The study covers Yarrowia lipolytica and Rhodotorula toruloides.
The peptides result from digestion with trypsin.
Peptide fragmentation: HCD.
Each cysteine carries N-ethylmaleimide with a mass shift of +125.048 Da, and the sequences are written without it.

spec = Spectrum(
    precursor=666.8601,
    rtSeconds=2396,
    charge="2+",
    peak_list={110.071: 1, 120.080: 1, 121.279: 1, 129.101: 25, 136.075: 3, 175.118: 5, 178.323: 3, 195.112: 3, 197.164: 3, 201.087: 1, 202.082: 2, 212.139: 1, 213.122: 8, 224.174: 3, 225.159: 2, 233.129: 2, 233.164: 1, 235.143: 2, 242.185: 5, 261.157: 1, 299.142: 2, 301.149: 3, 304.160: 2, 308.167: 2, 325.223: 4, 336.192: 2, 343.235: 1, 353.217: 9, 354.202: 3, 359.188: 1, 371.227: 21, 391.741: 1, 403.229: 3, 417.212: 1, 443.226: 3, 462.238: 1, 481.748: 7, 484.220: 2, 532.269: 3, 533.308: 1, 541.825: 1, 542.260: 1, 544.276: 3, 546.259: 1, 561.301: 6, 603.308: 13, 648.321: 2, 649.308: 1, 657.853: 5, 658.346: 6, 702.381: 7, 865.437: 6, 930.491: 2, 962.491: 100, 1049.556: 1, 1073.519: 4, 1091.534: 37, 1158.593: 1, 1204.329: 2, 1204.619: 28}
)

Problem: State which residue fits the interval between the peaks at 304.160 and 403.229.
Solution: Gap: 99.069 | Match: valine (V) | Residue mass: 99.068

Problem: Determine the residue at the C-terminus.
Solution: Arginine, R.

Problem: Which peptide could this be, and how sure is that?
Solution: KLEPYVAEVER
How sure: high, 99%

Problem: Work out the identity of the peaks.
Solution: 175.12 y1; 304.16 y2; 403.23 y3; 532.27 y4; 603.31 y5; 702.38 y6; 865.44 y7; 962.49 y8; 481.75 y8²⁺; 1091.53 y9; 1204.62 y10; 242.19 b2; 371.23 b3; 930.49 b8; 1158.59 b10; 1073.52 y9-H2O; 224.17 b2-H2O; 225.16 b2-NH3; 353.22 b3-H2O; 354.20 b3-NH3; 343.24 a3; 657.85 precursor-H2O²⁺; 658.35 precursor-NH3²⁺; 201.09 AE internal; 136.08 imm. Y

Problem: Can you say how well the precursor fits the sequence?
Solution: Error in ppm: -2.2 (calculated m/z 666.8615).

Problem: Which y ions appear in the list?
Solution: y1, y2, y3, y4, y5, y6, y7, y8, y9 and y10.

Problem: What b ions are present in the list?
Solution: b2, b3, b8 and b10.